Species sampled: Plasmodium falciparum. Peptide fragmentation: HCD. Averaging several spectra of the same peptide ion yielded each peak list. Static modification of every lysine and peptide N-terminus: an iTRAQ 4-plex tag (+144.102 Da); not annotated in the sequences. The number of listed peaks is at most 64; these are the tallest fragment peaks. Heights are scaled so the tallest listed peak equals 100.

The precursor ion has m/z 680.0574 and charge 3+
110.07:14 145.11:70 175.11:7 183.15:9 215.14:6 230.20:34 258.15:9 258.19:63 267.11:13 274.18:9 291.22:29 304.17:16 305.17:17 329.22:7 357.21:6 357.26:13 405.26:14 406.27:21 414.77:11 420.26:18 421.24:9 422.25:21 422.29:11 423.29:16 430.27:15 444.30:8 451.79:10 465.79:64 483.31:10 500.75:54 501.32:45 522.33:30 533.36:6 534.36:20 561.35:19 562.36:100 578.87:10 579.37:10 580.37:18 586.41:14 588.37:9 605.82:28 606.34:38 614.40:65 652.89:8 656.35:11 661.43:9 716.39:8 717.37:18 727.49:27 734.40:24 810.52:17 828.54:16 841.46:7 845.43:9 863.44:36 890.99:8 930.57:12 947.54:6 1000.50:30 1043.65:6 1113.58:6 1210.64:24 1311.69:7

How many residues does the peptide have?
It contains 15 residues.

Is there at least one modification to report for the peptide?
No reportable modification.

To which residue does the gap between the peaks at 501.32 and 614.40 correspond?
They sit 113.08 apart, and that matches leucine or isoleucine (L/I) (residue mass 113.08).

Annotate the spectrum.
291.22	y1
420.26	y2
606.34	y3
734.40	y4
863.44	y5
1000.50	y6
500.75	y6++
1113.58	y7
1210.64	y8
605.82	y8++
1311.69	y9
656.35	y9++
841.46	y13++
890.99	y14++
258.19	b1
357.26	b2
444.30	b3
501.32	b4
614.40	b5
727.49	b6
828.54	b7
588.37	b10++
652.89	b11++
716.39	y4-H2O
717.37	y4-NH3
845.43	y5-H2O
483.31	b4-H2O
810.52	b7-H2O
579.37	b10-H2O++
230.20	a1
586.41	a5
215.14	int(IT)
258.15	int(SGI)
267.11	int(HE)
357.21	int(VSGI)
110.07	imm. H
145.11	tag ion

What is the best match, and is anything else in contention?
{"IVSGIITPIHEQWEK": "99%"}

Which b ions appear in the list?
b1, b2, b3, b4, b5, b6, b7, b10 and b11.

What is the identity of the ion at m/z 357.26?
Assignment for m/z 357.26: b2, i.e. the first 2 residues (IV), charge 1+.

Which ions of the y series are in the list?
y1, y2, y3, y4, y5, y6, y7, y8, y9, y13 and y14.